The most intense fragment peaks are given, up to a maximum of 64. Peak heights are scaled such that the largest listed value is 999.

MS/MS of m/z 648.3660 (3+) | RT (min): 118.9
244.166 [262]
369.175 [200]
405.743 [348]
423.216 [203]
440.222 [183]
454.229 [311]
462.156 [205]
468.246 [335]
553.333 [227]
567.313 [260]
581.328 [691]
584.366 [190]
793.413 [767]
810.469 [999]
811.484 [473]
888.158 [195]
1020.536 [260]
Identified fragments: 810.469 y7; 793.413 b8; 581.328 b6; 405.743 y7 2+; 468.246 b5; 454.229 int. PEVQ; 244.166 y2; 1020.536 b10; 567.313 int. PEVQL; 553.333 a6; 369.175 int. PEAA; 584.366 y5
Candidate sequences:
1. VPEAAIPDVQLPEVQLPK [fairly high, 90%]
PTMs: none; Calculated monoisotopic mass: 1942.0775 Da; Precursor mass error: -0.7 ppm; Matched intensity: 79%; Bonds covered: 7 of 17; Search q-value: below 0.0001; From protein: Periaxin (Prx, O55103); Protein positions: 456-473; Precursor neutral mass: 1942.076 Da; Residues whose order the peaks leave open: V1-A5, P7-D8, V9-Q10, P12-E13, V14-L16, P17-K18

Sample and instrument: The sample under study is from Mus musculus. Protease for the digest: trypsin. The spectra come from Orbitrap Exploris 480, and fragmentation was by HCD.